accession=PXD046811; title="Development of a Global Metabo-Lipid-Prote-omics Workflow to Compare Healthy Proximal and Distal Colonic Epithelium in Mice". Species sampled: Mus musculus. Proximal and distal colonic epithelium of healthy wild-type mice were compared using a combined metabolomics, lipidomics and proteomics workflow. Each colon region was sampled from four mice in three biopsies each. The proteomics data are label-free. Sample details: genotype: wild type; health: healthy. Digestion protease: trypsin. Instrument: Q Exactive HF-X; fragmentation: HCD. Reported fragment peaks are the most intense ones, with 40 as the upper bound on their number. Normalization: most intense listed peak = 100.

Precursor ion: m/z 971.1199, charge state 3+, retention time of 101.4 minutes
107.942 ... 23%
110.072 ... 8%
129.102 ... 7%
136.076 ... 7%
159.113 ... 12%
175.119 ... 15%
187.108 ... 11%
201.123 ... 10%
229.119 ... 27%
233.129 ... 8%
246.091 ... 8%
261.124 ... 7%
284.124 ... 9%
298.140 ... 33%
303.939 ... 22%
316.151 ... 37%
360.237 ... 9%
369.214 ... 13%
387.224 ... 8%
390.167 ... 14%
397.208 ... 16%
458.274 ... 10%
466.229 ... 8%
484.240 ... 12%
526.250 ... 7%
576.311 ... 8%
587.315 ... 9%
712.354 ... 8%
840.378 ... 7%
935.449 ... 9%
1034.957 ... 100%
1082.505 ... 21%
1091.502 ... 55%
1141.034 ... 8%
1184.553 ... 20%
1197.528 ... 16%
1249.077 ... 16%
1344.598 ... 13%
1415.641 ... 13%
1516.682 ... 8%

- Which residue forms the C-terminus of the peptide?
  R = arginine.

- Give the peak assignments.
  175.119: y1 +R; 360.237: y3 +GK; 576.311: y5 +SE; 1082.505: y9; 1197.528: y10 +D; 1344.598: y11 +F; 1415.641: y12 +A; 1516.682: y13 +T; 840.378: y14^2 +Y; 1034.957: y17^2 +PYE; 1091.502: y18^2 +L; 1141.034: y19^2 +V; 1184.553: y20^2 +S; 1249.077: y21^2 +E; 229.119: b2 +LD; 316.151: b3 +S; 298.140: b3-H2O; 397.208: b4-H2O; 526.250: b5-H2O; 712.354: b7-H2O; 201.123: a2; 159.113: int(SV-CO); 187.108: int(SV); 233.129: int(PY-CO); 261.124: int(PY); 390.167: int(PYE); 136.076: Imm-Y

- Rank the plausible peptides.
  LDSVESVLPYEYTAFDFC(cam)QASEGKR
Estimated probability: 0.99
Competing matches: -

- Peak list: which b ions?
  b2 and b3.

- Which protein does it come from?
  Transmembrane 9 superfamily member 2 (Tm9sf2, P58021), residues 66 to 90.

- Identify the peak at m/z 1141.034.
  m/z 1141.034 = y19^2; the last 19 residues (VLPYEYTAFDFCQASEGKR), charge 2+.